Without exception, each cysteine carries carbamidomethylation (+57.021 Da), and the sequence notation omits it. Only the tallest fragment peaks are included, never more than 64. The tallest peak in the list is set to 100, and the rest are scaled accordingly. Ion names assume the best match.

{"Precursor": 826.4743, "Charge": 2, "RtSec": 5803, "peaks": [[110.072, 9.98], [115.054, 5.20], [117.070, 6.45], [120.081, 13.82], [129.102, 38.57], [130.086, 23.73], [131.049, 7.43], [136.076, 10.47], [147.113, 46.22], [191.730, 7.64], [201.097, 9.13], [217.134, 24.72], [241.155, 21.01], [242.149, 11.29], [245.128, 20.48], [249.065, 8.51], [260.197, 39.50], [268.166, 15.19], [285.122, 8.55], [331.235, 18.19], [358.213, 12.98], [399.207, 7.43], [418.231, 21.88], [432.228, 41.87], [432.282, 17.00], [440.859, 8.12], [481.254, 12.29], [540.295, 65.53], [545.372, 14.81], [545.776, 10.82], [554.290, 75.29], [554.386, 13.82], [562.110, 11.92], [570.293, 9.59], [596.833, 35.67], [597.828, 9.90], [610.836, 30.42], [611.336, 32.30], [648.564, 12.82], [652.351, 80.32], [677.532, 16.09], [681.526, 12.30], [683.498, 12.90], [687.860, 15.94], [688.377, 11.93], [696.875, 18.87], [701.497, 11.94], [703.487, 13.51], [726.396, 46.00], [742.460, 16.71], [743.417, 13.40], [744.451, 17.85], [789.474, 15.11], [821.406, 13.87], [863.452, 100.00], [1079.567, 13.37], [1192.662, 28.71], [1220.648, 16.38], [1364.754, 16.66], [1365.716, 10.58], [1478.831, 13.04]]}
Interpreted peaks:
m/z 863.45: b(7)
m/z 652.35: b(11)-18^2
m/z 554.29: b(9)^2
m/z 147.11: y(1)
m/z 726.40: b(6)
m/z 432.23: b(7)^2
m/z 260.20: y(2)
m/z 129.10: y(1)-18
m/z 611.34: b(10)^2+i
m/z 610.84: b(10)^2
m/z 1192.66: a(10)
m/z 217.13: internal PF-28
m/z 130.09: y(1)-17
m/z 241.16: b(2)
m/z 245.13: internal PF
m/z 696.88: b(12)^2
m/z 331.24: y(3)
m/z 432.28: y(4)
m/z 1220.65: b(10)
m/z 687.86: b(12)-18^2
m/z 545.37: y(5)
m/z 120.08: F immonium
m/z 358.21: internal PFL
m/z 242.15: internal LQ
m/z 545.78: b(9)-17^2
m/z 110.07: H immonium
m/z 570.29: b(5)
ID: [Formyl]-VLQNSRHPFLTALK, 0.90
PTMs: formylation on the N-terminus; Formula: C75H122N22O20; Theoretical neutral mass: 1650.9206 Da; Intensity explained: 63%; Protein match: RAC-alpha serine/threonine-protein kinase (AKT1, P31749); Residues: 201-214; Observed mass: 1650.934 Da; Stretches of unproven order: V1-L2, Q3-S5, P8-F9

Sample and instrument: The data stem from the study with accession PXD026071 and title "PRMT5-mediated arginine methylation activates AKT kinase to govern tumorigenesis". Organism: Homo sapiens. The study asks whether arginine methylation directly regulates AKT kinase activity and identifies PRMT5-mediated symmetric dimethylation of AKT1 at R391. For mass spectrometry, HA-AKT1 was expressed in HEK293T cells, immunoprecipitated, gel-purified and digested to map the methylation site. HA-AKT1 immunoprecipitated from transfected HEK293T cells, SDS-PAGE band excised, trypsin digested; EASY nLC 1200, C18 50 cm column, 180 min gradient; Orbitrap Fusion Lumos DDA with HCD; MaxQuant search. Conditions of this sample: strain: HEK293T; material: cells; genotype: HA-AKT1 overexpression; time: 48 h post transfection; extract: HA immunoprecipitation, AKT1 gel band. Digest: trypsin. Instrument: Orbitrap Fusion Lumos (fragmentation by HCD).